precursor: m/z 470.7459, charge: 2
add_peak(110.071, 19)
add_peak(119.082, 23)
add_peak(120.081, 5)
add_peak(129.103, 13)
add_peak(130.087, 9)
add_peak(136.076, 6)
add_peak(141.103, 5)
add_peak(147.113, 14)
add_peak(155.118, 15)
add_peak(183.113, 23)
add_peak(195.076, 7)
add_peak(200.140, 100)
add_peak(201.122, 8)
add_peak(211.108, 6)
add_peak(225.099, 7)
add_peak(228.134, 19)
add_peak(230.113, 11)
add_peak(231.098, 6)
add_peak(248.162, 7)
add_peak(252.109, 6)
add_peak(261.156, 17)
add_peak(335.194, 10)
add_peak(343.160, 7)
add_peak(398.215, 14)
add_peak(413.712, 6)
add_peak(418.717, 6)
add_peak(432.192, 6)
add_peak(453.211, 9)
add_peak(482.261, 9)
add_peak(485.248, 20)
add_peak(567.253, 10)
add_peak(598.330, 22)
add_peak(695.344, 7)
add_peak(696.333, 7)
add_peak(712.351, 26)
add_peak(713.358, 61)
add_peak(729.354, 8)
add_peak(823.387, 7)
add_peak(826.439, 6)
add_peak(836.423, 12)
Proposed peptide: NLDLSHNK
Est. probability: 99%
Formula: C39H65N13O14
Precursor error: -0.2 ppm
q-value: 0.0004
Order not fixed by the main ion series: none
Peaks accounted for: 147.11 -> y1, 261.16 -> y2, 398.22 -> y3, 485.25 -> y4, 598.33 -> y5, 713.36 -> y6, 826.44 -> y7, 228.13 -> b2, 343.16 -> b3, 129.10 -> y1-H2O, 130.09 -> y1-NH3, 695.34 -> y6-H2O, 696.33 -> y6-NH3, 211.11 -> b2-NH3, 200.14 -> a2, 183.11 -> internal-LS-H2O, 201.12 -> internal-LS, 225.10 -> internal-SH, 252.11 -> internal-HN, 453.21 -> internal-DLSH, 110.07 -> imm. H

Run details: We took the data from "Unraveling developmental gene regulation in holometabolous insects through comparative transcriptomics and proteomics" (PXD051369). Biological source: Bombyx mori. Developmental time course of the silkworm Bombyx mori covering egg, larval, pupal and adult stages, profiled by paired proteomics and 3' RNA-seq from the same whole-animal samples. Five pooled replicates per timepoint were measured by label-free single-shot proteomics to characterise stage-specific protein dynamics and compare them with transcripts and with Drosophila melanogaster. Protease: trypsin. Peptides were fragmented with HCD and the spectra were recorded on Orbitrap Exploris 480.